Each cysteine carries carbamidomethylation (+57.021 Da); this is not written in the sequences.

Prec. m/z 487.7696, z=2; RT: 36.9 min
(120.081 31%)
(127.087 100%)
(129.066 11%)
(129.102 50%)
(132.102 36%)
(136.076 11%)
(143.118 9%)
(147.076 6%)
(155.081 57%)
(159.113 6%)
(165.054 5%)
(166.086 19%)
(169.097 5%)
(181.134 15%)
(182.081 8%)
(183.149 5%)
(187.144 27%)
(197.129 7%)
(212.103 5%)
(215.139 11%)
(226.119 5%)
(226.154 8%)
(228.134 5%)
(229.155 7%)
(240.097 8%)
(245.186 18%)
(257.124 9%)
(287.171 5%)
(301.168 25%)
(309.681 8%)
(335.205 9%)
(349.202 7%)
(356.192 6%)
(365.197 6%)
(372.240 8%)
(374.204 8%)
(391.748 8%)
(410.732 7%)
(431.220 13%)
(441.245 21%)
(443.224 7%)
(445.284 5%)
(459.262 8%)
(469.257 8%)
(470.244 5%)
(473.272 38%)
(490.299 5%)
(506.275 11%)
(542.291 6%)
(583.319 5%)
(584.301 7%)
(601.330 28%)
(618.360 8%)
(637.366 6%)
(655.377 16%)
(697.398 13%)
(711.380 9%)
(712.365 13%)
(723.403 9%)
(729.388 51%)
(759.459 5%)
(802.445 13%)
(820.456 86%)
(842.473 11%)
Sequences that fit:
- GPPGTGKTLF | 0.90
Calculated mass: 973.5233 Da
Intensity explained: 37%
Bond coverage: 4 of 9
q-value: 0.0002
Peak identities: 120.081: imm F | 127.087: a2 | 155.081: b2 | 166.086: y1 | 287.171: int(TGK) | 410.732: y8²⁺ | 441.245: int(PGTGK) | 459.262: y9²⁺ | 490.299: y4-H2O | 542.291: int(PGTGKT) | 723.403: y7 | 802.445: y8-H2O | 820.456: y8

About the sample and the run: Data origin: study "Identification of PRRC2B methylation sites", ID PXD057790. Biological source: Homo sapiens. Sample details: strain: HEK 293T; extract: chymotrypsin digest. Digestion of the proteins employed chymotrypsin. Peptides were fragmented with HCD and the spectra were recorded on Q Exactive.